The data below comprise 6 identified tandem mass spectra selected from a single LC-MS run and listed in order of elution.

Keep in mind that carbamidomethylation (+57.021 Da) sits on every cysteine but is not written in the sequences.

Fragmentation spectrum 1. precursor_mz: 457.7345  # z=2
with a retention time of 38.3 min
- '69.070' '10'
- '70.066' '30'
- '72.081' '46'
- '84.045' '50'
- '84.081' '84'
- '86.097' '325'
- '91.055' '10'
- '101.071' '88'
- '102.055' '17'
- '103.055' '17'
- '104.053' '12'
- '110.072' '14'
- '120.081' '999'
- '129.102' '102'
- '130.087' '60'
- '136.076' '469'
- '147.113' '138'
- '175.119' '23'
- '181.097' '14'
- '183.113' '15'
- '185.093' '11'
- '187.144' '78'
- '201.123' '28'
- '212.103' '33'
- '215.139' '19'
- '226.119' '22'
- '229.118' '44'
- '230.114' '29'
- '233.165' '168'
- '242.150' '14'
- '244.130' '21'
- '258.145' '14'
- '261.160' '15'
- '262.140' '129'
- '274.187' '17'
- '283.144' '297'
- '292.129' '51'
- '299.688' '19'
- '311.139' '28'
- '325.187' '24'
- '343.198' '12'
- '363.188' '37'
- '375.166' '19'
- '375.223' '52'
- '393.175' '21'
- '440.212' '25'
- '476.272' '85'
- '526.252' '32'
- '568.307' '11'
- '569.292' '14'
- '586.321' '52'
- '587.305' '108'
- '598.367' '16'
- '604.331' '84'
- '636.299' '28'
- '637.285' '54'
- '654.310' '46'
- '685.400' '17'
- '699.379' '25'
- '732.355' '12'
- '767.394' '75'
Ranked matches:
1. FYQTIDK - very high, 99%
Elemental formula: C43H63N9O13
Share of listed intensity explained: 82%
Stretches of unproven order: none
Explained peaks:
120.081,imm(F)
136.076,imm(Y)
86.097,imm(L/I)
283.144,a(2)+
147.113,y(1)+
262.140,y(2)+
587.305,y(5)-NH3+
129.102,y(1)-H2O+
101.071,imm(Q)
476.272,y(4)+
84.081,imm(K-NH3)
604.331,y(5)+
187.144,TI-CO internal
767.394,y(6)+
130.087,y(1)-NH3+
586.321,y(5)-H2O+
375.223,y(3)+
292.129,YQ internal
84.045,imm(Q-NH3)
229.118,ID internal
212.103,QT-H2O internal
230.114,QT internal
636.299,b(5)-NH3+
201.123,ID-CO internal
311.139,b(2)+
325.187,QTI-H2O internal
244.130,y(2)-H2O+
393.175,YQT internal
215.139,TI internal
375.166,YQT-H2O internal
343.198,QTI internal

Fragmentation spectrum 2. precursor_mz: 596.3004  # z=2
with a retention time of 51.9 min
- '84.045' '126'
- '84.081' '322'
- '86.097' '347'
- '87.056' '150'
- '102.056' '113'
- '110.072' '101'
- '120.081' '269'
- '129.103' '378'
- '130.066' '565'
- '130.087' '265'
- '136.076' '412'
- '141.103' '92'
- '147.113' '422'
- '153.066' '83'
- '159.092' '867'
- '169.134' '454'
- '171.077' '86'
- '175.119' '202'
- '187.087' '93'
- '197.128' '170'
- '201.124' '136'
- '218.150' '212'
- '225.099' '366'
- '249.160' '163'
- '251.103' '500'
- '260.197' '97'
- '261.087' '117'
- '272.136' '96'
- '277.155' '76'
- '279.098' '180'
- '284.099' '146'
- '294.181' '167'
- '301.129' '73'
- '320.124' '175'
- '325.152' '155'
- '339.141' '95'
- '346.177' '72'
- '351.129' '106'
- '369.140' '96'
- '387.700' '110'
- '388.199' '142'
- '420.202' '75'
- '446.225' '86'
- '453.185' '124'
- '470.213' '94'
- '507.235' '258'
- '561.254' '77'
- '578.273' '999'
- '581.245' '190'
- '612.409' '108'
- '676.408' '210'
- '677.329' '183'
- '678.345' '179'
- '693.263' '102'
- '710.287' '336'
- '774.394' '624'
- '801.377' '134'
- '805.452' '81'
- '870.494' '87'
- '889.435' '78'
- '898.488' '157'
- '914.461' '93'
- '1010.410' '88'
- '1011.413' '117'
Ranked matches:
1. [Gln->pyro-Glu]-QSSTEGM[Oxidation]VLLK - high, 90%
Elemental formula: C50H86N12O19S
Share of listed intensity explained: 20%
Stretches of unproven order: Q1-T4, G6-L9
Explained peaks:
147.113,y(1)+
129.103,y(1)-H2O+
86.097,imm(L/I)
84.081,imm(K-NH3)
130.087,y(1)-NH3+
676.408,y(6)+
84.045,a(1)+
102.056,imm(E)
612.409,y(6)-CH4SO+
260.197,y(2)+
369.140,b(4)-H2O+
171.077,a(2)+
805.452,y(7)+
Probably co-isolated: SHNNQEWNPVASMNR, 3+, precursor 595.27. Ions: y(1)+ 175.119, b(2)+ 225.099, b(3)+ 339.141, y(3)+ 420.202, b(4)+ 453.185, y(4)+ 507.235, y(5)+ 578.273, b(5)+ 581.245, b(6)+ 710.287, y(7)+ 774.394, b(8)+ 1010.410

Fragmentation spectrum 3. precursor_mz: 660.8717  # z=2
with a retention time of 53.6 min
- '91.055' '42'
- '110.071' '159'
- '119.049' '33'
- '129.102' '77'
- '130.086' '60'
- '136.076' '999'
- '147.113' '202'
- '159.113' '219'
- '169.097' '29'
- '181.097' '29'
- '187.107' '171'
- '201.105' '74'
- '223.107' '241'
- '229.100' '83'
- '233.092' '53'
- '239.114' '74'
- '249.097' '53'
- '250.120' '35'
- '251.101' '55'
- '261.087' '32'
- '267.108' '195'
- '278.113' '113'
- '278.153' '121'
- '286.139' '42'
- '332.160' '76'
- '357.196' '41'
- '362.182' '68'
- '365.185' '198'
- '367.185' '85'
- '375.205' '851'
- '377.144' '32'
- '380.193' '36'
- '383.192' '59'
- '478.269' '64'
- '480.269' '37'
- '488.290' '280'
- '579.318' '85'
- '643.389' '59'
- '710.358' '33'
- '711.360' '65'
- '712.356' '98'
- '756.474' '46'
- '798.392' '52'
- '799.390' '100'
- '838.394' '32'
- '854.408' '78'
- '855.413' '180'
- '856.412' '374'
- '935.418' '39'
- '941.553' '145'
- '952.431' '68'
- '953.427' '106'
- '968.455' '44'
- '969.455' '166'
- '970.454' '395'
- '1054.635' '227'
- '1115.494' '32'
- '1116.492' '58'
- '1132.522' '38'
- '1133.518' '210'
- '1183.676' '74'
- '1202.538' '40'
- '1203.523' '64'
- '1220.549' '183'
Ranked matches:
1. HEIGQIAVNALR - very high, 99%
Elemental formula: C57H97N19O17
Share of listed intensity explained: 25%
Stretches of unproven order: G4-Q5, V8-R12
Explained peaks:
375.205,b(7)++
1054.635,y(10)+
267.108,b(2)+
110.071,imm(H)
941.553,y(9)+
1183.676,y(11)+
239.114,a(2)+
362.182,b(3)-H2O+
643.389,y(6)+
249.097,b(2)-H2O+
756.474,y(7)+
380.193,b(3)+
Probably co-isolated: VSYNGSMTISMK, 2+, precursor 659.31. Ions: y(1)+ 147.113, b(2)+ 187.107, y(2)+ 278.153, y(3)+ 365.185, y(4)+ 478.269, y(5)+ 579.318, y(6)+ 710.358, y(8)+ 854.408, y(9)+ 968.455

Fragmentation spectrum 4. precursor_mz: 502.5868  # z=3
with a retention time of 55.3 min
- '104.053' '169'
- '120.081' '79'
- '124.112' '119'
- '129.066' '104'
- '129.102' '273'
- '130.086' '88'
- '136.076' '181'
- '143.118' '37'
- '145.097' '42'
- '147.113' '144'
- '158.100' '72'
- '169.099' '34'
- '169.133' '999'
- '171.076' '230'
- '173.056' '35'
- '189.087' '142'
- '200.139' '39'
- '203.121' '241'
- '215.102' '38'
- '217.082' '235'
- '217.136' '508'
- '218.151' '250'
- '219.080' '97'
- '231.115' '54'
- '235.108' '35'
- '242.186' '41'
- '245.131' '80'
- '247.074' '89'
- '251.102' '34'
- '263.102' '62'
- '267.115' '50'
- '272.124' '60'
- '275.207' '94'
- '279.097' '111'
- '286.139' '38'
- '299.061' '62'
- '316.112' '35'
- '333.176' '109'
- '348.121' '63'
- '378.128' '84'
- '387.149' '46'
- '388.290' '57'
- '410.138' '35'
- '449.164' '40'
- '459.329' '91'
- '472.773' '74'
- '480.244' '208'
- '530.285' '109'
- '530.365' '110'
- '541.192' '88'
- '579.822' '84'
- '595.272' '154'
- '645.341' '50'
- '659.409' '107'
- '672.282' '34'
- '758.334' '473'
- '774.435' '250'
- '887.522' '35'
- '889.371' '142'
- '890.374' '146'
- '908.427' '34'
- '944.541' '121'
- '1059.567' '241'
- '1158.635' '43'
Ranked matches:
1. TDMVDGLDEAALKK - very high, 99%
Elemental formula: C63H108N16O24S
Share of listed intensity explained: 34%
Stretches of unproven order: T1-D2
Explained peaks:
129.102,y(1)-H2O+
774.435,y(7)+
1059.567,y(10)+
217.082,b(2)+
104.053,imm(M)
147.113,y(1)+
189.087,a(2)+
944.541,y(9)+
530.365,y(5)+
530.285,y(10)++
659.409,y(6)+
275.207,y(2)+
459.329,y(4)+
130.086,y(1)-NH3+
579.822,y(11)++
472.773,y(9)++
348.121,b(3)+
272.124,VDG internal
388.290,y(3)+
645.341,y(12)++
387.149,DEAA internal
1158.635,y(11)+
286.139,DGL internal
316.112,DEA internal
887.522,y(8)+
Probably co-isolated: LMYDFDAK, 2+, precursor 501.73. Ions: y(2)+ 218.151, b(2)+ 245.131, y(3)+ 333.176, y(4)+ 480.244, y(5)+ 595.272, y(6)+ 758.334, y(7)+ 889.371

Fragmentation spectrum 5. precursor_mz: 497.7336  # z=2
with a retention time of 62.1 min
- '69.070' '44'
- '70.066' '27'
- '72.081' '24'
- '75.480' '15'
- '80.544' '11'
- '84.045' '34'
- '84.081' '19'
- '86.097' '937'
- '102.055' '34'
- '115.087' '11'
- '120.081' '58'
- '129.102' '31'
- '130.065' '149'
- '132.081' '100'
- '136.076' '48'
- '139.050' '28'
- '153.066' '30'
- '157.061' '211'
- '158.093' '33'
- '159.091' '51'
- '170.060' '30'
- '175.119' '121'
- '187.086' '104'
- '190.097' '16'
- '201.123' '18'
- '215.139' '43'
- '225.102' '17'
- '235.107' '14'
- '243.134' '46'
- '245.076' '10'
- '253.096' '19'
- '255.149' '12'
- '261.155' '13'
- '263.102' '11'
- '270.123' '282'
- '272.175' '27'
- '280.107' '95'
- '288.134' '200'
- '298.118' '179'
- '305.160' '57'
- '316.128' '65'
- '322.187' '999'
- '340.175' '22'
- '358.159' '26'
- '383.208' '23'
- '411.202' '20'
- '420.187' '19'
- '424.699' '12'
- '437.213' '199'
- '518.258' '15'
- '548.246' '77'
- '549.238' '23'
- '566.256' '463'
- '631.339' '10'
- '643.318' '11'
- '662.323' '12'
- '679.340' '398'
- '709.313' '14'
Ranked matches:
1. EWIEDFR - very high, 99%
Elemental formula: C46H63N11O14
Share of listed intensity explained: 73%
Stretches of unproven order: E1-W2
Explained peaks:
322.187,y(2)+
86.097,imm(L/I)
566.256,y(4)+
679.340,y(5)+
288.134,a(2)+
437.213,y(3)+
298.118,b(2)-H2O+
175.119,y(1)+
548.246,y(4)-H2O+
316.128,b(2)+
120.081,imm(F)
305.160,y(2)-NH3+
159.091,imm(W)
243.134,IE internal
215.139,IE-CO internal
102.055,a(1)+
84.045,imm(E-H2O)
158.093,y(1)-NH3+
358.159,IED internal
340.175,y(5)++
411.202,b(3)-H2O+
420.187,y(3)-NH3+
235.107,DF-CO internal
424.699,y(6)-NH3++
263.102,DF internal
245.076,ED internal

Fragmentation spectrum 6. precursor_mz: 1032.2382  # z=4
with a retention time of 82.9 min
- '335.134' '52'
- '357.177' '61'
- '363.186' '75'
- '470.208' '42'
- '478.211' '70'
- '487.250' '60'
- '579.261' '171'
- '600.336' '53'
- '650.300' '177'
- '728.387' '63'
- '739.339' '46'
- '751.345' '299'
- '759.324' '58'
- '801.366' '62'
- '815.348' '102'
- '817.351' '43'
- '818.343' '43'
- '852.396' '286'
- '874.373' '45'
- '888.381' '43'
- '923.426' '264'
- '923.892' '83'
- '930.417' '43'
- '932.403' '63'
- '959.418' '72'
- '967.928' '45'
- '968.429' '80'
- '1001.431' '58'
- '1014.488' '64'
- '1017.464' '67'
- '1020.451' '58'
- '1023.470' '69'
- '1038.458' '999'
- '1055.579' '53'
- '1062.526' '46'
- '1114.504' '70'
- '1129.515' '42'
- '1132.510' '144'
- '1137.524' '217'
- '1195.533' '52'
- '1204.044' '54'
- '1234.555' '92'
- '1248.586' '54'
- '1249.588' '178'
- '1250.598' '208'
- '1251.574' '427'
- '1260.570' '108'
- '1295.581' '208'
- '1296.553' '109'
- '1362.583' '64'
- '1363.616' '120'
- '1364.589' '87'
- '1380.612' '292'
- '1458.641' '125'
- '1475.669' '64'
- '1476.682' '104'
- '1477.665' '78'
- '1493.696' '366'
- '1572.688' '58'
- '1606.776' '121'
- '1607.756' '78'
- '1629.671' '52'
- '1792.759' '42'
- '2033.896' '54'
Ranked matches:
1. IKENNSDETTYYNGYAAVSTANLILENVDATTATDSEK - very high, 99%
Elemental formula: C175H273N45O70
Share of listed intensity explained: 78%
Stretches of unproven order: I1-D7, S19-N22, S36-K38
Explained peaks:
1038.458,y(10)+
1251.574,y(12)+
1493.696,y(14)+
751.345,y(7)+
1380.612,y(13)+
852.396,y(8)+
923.426,y(9)+
1137.524,y(11)+
1295.581,b(11)+
650.300,y(6)+
579.261,y(5)+
1132.510,b(10)+
1458.641,b(12)+
1606.776,y(15)+
1260.570,b(23)++
1476.682,y(14)-NH3+
815.348,b(14)++
1234.555,y(12)-NH3+
923.892,b(16)-NH3++
968.429,b(17)++ M+1
363.186,y(3)+
959.418,b(17)-NH3++
478.211,y(4)+
1114.504,b(10)-H2O+
1017.464,b(18)++
1362.583,y(13)-H2O+
1475.669,y(14)-H2O+
932.403,b(16)++
801.366,b(7)+
357.177,LEN internal
1572.688,b(13)+
1020.451,y(10)-H2O+
1204.044,b(22)++
2033.896,b(18)+
335.134,YNG internal
1195.533,b(22)-NH3++
1629.671,b(14)+
967.928,b(17)++
930.417,b(8)+
888.381,b(15)-NH3++
1792.759,b(15)+

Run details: The sample was sourced from Segatella baroniae B14. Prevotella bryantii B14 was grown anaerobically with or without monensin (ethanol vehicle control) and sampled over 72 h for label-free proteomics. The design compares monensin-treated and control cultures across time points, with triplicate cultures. Recorded for this sample: strain: B14; material: cells; medium: M2-B. Proteins were digested with trypsin. Mass spectrometer Q Exactive HF, fragmentation HCD.